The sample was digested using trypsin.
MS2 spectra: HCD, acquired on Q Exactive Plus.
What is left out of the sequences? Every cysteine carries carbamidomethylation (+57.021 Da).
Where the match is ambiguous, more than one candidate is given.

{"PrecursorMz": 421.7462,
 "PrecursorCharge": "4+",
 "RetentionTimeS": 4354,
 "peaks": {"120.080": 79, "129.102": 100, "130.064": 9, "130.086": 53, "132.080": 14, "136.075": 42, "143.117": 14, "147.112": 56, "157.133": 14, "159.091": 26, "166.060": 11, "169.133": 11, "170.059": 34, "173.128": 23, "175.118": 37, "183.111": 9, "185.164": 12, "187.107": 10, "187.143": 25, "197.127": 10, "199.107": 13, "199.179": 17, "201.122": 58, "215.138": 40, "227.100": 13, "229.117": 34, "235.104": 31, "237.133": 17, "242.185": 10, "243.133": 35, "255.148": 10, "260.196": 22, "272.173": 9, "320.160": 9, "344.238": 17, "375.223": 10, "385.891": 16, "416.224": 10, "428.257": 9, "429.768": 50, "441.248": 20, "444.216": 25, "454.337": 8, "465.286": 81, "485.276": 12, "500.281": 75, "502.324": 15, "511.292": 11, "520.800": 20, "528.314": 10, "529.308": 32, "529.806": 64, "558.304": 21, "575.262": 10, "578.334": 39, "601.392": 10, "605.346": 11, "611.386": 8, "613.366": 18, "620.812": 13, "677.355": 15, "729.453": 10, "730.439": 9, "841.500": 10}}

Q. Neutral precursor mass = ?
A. 1682.956 Da [(m/z − 1.00728) × 4].

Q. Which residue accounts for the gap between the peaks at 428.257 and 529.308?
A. The interval measures 101.051 and matches threonine (T), residue mass 101.048.

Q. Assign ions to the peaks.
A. 175.118 y_1, 429.768 y_7++, 465.286 y_8++, 529.806 y_9++, 578.334 y_10++, 385.891 y_10+++, 528.314 y_14+++, 215.138 b_2, 428.257 b_4, 529.308 b_5, 841.500 y_7-NH3, 520.800 y_9-H2O++, 197.127 b_2-H2O, 511.292 b_5-H2O, 187.143 a_2, 120.080 imm F

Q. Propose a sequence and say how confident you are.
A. TLRGTPEAPRLAVFR
Conf.: near certain, 99%
Alternatives: none close